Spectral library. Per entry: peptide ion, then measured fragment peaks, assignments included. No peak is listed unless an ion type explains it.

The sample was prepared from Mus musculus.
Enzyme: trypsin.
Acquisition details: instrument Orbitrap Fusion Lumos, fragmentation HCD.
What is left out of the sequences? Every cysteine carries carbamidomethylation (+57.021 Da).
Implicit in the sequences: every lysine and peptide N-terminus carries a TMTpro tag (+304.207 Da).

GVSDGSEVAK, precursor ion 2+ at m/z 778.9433
305.2152  24.2 (tag ion),
362.2362  28.1 (b1),
433.3119  11.2 (a2),
451.3200  61.1 (y1),
461.3043  41.7 (b2),
522.3571  44.0 (y2),
548.3376  25.9 (b3),
621.4273  17.3 (y3),
663.3643  90.7 (b4),
769.9333  13.8 (precursor-H2O++),
894.5236  100.0 (y6),
936.4594  32.4 (b7),
1009.5535  23.5 (y7),
1035.5262  25.4 (b8),
1096.5774  13.3 (y8),
1106.5676  26.1 (b9),
1195.6594  8.6 (y9)
P(correct): 99%